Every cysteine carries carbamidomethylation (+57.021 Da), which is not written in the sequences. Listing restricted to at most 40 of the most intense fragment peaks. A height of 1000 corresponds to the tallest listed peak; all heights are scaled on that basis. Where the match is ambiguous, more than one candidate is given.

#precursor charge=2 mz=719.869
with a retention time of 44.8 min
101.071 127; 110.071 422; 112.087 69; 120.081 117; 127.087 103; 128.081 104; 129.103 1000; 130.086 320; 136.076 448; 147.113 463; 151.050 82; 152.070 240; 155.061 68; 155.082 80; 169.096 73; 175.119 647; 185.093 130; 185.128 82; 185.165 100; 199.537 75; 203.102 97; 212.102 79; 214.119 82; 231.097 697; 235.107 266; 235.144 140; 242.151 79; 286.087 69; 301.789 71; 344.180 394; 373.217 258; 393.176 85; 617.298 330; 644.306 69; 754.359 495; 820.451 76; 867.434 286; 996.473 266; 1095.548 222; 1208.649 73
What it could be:
- TEIVELHAQQDR - 99%
Chemical formula: C60H99N19O22
Monoisotopic mass: 1437.7212 Da
Intensity explained: 46%
Bond coverage: 7 of 11
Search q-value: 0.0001
Protein's organism: Taeniopygia guttata
Precursor neutral mass: 1437.723 Da
Annotated peaks:
101.071 127 <Imm-Q>; 110.071 422 <Imm-H>; 112.087 69 <Imm-R-NH3>; 120.081 117 <?>; 127.087 103 <?>; 128.081 104 <?>; 129.103 1000 <?>; 130.086 320 <?>; 136.076 448 <?>; 147.113 463 <?>; 151.050 82 <?>; 152.070 240 <?>; 155.061 68 <?>; 155.082 80 <?>; 169.096 73 <?>; 175.119 647 <y1>; 185.093 130 <?>; 185.128 82 <?>; 185.165 100 <?>; 199.537 75 <?>; 203.102 97 <a2>; 212.102 79 <?>; 214.119 82 <?>; 231.097 697 <b2>; 235.107 266 <?>; 235.144 140 <?>; 242.151 79 <?>; 286.087 69 <?>; 301.789 71 <?>; 344.180 394 <b3>; 373.217 258 <?>; 393.176 85 <?>; 617.298 330 <y5>; 644.306 69 <?>; 754.359 495 <y6>; 820.451 76 <?>; 867.434 286 <y7>; 996.473 266 <y8>; 1095.548 222 <y9>; 1208.649 73 <y10>

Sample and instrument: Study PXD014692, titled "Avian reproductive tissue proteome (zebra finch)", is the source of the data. Organism of origin: Taeniopygia guttata. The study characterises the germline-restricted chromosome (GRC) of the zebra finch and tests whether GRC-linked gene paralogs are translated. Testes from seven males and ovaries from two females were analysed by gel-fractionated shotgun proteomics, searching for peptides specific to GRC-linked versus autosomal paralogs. The proteins underwent trypsin digestion. The measurements used Q Exactive as the mass spectrometer and HCD for fragmentation.